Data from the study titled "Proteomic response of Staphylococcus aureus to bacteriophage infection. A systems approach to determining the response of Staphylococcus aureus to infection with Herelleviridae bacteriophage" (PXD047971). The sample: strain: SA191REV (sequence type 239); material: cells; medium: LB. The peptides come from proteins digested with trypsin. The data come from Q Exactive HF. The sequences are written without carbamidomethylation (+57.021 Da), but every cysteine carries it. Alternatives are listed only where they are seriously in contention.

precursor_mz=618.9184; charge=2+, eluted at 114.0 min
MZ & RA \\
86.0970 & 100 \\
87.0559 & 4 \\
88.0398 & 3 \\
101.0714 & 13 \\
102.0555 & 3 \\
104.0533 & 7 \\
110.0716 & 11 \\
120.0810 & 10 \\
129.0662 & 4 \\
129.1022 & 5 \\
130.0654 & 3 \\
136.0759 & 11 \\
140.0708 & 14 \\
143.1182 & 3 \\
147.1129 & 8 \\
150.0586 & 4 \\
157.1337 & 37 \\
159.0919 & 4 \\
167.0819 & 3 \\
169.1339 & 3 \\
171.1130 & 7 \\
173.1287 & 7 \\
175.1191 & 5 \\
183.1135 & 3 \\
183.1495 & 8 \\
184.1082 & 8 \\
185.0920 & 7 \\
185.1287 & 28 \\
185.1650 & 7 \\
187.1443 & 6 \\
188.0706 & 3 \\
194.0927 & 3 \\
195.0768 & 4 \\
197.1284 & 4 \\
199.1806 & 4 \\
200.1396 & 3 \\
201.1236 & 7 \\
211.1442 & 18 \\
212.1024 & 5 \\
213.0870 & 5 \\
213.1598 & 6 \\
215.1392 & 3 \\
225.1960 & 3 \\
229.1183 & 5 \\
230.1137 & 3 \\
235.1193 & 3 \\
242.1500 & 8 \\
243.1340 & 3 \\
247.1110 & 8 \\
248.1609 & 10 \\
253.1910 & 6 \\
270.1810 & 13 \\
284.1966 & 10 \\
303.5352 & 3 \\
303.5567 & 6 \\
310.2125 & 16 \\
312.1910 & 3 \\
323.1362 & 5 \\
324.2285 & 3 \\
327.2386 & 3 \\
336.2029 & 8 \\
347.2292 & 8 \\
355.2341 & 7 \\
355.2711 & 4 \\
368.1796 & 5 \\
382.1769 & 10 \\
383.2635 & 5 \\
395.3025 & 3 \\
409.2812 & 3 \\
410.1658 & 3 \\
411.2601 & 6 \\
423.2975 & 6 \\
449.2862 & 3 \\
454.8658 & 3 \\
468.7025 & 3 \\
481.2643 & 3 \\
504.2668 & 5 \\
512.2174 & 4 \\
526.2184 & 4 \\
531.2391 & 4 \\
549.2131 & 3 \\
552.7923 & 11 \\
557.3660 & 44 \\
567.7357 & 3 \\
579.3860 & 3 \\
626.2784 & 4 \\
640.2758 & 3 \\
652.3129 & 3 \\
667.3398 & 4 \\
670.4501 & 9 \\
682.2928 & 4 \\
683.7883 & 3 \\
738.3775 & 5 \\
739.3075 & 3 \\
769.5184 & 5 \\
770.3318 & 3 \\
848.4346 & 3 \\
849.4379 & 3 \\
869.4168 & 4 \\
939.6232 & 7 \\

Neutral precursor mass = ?
First m/z − 1.00728, then × 2: 1235.822 Da.

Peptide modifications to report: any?
None.

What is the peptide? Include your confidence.
ALLGLVIPLVTK
Certainty: very high

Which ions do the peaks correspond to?
L/I immonium (86.0970), y1-H2O (129.1022), y1 (147.1129), a2 (157.1337), b2 (185.1287), y2 (248.1609), internal GLV (270.1810), internal LLG (284.1966), internal VIP (310.2125), internal IPL (324.2285), a4 (327.2386), y3 (347.2292), b4 (355.2341), internal LGLV (383.2635), internal PLVT (411.2601), internal LVIP (423.2975), y5 (557.3660), y6 (670.4501), y7 (769.5184), y9 (939.6232)

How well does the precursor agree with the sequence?
Calculated m/z 618.9181 implies an error of +0.4 ppm.

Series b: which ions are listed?
b2 and b4.

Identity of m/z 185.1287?
m/z 185.1287 is assigned as b2, that is, the first 2 residues (AL), charge 1+.